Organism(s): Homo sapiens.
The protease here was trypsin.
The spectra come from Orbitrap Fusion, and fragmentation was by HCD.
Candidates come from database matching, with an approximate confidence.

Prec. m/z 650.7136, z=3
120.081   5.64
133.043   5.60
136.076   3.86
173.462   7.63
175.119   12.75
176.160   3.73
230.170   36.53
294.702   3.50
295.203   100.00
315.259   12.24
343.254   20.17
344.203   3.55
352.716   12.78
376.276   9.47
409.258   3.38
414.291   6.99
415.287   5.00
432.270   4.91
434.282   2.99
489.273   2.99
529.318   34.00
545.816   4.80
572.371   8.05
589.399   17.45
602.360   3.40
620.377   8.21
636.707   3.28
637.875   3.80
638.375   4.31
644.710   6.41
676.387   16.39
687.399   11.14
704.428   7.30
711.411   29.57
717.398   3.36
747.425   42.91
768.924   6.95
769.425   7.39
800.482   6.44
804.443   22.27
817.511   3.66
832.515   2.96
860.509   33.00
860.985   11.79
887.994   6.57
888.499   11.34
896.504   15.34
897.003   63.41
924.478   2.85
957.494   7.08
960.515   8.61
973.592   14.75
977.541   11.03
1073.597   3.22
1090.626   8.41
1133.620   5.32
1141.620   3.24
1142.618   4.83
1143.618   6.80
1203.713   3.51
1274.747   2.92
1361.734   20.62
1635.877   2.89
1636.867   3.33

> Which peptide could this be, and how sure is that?
* [+229.1629]-LADFALLC[+57.0215]LDGK[+229.1629]R, high, 99%

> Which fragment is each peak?
175.119: y1, 589.399: y3, 295.203: y3²⁺, 704.428: y4, 352.716: y4²⁺, 817.511: y5, 409.258: y5²⁺, 977.541: y6, 489.273: y6²⁺, 1090.626: y7, 545.816: y7²⁺, 1203.713: y8, 602.360: y8²⁺, 1274.747: y9, 637.875: y9²⁺, 711.411: y10²⁺, 768.924: y11²⁺, 804.443: y12²⁺, 343.254: b1, 414.291: b2, 529.318: b3, 676.387: b4, 747.425: b5, 860.509: b6, 973.592: b7, 1133.620: b8, 1361.734: b10, 572.371: y3-NH3, 687.399: y4-NH3, 344.203: y4-NH3²⁺, 800.482: y5-NH3, 960.515: y6-NH3, 1073.597: y7-NH3, 315.259: a1, 832.515: a6, 644.710: p-H2O³⁺, 415.287: internal-GK[+229.1629], 120.081: immonium F, 133.043: immonium C(cam), 230.170: whole tag, 638.375: y9²⁺ M+1, 769.425: y11²⁺ M+1